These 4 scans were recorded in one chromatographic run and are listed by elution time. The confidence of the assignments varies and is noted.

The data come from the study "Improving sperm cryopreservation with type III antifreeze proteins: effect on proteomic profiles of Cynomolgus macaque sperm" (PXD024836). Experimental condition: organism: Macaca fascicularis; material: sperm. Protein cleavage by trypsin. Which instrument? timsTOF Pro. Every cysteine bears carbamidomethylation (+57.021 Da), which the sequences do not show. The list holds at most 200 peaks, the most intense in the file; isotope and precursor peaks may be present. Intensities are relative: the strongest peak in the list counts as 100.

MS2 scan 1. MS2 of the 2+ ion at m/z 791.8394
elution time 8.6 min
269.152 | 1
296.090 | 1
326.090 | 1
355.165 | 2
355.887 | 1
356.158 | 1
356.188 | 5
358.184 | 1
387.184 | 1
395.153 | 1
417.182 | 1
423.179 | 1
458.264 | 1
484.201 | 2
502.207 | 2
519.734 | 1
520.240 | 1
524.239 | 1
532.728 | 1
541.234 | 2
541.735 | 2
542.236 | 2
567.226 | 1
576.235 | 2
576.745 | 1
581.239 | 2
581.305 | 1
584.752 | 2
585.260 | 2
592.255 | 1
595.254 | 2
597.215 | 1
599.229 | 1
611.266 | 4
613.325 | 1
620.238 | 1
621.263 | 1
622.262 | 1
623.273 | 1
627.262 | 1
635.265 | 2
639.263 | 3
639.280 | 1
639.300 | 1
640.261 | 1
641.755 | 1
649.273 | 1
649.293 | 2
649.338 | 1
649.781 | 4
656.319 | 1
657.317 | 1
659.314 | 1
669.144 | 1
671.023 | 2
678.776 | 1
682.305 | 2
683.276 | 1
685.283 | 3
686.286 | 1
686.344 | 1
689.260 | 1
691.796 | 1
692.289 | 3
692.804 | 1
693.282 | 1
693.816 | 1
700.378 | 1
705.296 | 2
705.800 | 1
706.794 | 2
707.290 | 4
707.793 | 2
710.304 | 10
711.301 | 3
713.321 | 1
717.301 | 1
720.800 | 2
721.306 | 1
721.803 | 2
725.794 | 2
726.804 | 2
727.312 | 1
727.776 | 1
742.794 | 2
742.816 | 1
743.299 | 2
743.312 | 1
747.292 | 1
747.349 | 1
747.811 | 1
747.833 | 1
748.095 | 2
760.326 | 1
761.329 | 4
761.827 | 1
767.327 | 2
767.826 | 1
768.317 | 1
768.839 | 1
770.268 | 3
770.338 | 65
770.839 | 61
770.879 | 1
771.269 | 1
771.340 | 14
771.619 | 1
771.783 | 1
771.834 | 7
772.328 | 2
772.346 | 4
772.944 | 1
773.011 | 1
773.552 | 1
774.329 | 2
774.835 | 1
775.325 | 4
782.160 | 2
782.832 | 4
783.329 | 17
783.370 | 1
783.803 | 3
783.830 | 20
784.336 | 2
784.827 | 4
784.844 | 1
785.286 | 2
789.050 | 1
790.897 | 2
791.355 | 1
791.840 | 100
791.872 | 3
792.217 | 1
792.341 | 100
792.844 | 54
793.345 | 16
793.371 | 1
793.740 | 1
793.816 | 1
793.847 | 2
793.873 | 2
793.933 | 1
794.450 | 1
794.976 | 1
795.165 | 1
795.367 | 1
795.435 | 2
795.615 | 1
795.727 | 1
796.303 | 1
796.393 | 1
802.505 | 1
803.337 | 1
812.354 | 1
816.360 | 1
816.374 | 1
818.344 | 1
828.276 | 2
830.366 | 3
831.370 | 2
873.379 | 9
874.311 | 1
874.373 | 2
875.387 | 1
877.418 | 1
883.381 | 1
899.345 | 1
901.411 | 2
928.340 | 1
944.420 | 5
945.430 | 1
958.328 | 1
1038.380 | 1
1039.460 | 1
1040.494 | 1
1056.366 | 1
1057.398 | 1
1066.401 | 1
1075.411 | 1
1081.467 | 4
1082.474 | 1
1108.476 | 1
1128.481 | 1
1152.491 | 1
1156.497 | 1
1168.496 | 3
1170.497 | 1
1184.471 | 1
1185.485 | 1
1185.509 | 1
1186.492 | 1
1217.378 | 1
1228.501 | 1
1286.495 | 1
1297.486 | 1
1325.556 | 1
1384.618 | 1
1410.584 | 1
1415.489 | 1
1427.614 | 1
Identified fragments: no ion series assigned
Top candidate: no confident match

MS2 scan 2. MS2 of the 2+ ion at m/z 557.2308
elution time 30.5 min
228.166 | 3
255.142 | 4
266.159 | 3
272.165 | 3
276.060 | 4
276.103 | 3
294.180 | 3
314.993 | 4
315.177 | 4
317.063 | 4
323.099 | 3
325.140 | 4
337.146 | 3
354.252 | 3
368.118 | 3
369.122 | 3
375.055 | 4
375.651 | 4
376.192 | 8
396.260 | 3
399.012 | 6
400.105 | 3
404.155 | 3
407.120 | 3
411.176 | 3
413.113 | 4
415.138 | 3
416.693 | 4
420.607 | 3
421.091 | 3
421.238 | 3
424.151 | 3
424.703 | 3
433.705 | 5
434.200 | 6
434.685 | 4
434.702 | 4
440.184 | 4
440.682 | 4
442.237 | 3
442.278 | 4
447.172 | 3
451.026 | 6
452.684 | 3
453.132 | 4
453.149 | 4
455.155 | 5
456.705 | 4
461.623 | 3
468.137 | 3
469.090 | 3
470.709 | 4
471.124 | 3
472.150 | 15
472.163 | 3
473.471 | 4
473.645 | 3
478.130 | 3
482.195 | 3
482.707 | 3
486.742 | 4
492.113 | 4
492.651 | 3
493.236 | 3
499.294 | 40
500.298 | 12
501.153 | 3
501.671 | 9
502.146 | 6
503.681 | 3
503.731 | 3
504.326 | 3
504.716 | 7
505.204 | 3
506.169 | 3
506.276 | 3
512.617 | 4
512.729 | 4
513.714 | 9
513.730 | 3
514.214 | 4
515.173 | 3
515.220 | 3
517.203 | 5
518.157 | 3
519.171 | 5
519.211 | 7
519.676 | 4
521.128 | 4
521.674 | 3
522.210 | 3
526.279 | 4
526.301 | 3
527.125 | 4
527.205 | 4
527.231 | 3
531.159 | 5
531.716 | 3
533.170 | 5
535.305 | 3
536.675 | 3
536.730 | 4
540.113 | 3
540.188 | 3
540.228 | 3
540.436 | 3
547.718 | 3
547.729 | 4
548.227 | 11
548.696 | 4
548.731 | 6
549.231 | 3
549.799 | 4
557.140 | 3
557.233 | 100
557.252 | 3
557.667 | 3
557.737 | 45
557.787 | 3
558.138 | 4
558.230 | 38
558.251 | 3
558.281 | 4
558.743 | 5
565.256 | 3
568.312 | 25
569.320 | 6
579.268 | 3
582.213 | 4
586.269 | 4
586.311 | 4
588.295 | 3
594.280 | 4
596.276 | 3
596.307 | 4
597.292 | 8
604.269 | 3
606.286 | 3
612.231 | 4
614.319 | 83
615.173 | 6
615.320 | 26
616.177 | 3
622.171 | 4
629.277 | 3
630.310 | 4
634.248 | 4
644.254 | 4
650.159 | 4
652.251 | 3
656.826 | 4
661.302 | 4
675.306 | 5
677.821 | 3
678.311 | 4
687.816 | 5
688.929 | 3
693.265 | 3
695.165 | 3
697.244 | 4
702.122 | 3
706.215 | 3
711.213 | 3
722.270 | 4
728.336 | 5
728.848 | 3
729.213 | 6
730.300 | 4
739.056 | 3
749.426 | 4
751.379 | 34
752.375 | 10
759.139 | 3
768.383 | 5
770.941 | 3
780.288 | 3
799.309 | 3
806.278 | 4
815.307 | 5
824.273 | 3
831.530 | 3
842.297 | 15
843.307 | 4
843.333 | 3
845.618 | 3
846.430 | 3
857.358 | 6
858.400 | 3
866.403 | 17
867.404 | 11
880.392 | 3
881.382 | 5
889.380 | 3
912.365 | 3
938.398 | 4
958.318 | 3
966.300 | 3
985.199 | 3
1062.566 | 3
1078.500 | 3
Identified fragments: no ion series assigned
Top candidate: unassigned

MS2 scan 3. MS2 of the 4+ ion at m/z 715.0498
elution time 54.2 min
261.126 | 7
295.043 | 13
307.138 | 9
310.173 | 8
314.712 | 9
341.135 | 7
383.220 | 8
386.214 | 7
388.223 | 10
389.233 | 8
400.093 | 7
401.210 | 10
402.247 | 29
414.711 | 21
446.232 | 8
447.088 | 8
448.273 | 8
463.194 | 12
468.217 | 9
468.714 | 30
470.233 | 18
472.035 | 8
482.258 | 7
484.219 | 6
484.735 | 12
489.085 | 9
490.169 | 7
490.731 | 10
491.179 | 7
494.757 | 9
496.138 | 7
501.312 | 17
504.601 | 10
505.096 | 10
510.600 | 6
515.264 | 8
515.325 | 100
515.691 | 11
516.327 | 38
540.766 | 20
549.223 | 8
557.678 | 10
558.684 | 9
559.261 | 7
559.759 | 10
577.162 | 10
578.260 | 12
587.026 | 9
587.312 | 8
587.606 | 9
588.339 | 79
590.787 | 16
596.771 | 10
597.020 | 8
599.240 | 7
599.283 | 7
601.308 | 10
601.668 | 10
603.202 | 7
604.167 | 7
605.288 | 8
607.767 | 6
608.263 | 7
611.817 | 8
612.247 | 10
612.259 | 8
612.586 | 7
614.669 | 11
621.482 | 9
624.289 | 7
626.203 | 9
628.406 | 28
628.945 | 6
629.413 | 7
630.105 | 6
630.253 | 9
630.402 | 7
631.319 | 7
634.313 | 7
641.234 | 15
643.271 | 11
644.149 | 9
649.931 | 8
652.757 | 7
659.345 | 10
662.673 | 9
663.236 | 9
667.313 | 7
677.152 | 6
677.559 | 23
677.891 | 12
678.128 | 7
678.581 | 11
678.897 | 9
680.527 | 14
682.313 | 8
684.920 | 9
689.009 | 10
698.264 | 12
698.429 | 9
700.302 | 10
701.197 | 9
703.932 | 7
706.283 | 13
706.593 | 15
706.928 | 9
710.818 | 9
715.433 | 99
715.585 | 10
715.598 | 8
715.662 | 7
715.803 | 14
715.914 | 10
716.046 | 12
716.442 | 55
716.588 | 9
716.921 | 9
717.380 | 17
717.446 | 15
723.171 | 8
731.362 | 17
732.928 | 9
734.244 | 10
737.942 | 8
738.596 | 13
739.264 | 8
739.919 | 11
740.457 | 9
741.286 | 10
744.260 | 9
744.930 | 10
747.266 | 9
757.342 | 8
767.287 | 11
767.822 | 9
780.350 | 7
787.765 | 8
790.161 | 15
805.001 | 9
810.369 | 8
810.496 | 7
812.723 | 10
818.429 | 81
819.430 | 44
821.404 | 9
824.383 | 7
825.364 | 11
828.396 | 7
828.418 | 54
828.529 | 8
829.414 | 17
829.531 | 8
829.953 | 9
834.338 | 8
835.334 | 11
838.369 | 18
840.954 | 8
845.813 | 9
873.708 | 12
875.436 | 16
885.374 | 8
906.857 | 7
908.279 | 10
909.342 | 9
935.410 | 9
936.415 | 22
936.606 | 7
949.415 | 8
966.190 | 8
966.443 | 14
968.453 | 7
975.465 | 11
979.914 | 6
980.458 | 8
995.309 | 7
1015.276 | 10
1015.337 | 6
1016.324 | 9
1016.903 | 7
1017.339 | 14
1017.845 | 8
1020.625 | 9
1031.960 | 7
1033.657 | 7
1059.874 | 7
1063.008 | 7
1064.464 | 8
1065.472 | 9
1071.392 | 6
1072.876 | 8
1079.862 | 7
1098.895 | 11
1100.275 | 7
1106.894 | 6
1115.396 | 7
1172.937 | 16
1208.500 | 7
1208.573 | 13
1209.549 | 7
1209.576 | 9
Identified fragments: no ion series assigned
Top candidate: no reliable match

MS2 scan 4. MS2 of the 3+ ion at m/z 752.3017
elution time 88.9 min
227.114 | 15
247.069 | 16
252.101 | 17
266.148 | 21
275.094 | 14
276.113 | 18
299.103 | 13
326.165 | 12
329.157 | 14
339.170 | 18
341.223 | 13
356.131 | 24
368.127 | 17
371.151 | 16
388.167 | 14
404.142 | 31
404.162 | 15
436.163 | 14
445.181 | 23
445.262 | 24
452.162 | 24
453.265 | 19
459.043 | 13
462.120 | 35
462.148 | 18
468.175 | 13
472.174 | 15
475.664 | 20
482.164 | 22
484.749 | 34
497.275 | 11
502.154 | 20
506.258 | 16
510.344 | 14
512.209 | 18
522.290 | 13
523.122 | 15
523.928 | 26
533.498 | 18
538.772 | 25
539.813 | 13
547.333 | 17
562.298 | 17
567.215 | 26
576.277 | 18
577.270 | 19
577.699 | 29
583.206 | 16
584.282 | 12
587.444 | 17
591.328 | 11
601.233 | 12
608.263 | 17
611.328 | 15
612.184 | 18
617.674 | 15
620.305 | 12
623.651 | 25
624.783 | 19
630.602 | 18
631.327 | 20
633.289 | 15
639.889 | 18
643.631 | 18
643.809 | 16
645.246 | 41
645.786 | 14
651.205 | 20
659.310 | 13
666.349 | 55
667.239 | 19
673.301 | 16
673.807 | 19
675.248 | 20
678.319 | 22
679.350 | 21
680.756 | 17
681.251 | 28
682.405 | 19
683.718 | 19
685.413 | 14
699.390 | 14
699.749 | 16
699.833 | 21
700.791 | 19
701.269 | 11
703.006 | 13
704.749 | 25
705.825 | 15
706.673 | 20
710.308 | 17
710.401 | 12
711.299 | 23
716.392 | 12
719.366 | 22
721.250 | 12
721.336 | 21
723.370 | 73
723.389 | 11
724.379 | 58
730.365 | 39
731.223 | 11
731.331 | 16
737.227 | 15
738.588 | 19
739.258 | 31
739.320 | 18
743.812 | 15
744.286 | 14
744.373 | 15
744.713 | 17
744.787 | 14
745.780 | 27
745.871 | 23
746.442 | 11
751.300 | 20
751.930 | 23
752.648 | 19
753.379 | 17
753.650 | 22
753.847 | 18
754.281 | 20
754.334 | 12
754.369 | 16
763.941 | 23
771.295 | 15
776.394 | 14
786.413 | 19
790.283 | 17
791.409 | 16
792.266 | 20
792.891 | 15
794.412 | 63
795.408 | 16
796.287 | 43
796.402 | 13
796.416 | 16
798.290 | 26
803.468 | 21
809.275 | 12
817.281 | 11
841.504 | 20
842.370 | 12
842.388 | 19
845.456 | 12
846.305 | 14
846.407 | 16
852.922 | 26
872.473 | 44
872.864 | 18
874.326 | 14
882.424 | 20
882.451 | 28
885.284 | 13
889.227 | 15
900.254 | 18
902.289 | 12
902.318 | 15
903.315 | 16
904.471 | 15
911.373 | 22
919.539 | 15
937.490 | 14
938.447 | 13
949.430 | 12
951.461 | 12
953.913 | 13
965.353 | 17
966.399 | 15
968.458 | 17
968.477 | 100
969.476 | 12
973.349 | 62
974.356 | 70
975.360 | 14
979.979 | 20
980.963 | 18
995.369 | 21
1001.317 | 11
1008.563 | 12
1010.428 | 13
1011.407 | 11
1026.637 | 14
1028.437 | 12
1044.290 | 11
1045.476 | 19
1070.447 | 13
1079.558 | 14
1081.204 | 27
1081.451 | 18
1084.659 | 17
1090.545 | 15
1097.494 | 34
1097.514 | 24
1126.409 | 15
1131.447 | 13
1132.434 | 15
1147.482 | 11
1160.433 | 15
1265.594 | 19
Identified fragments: no ion series assigned
Top candidate: no peptide assigned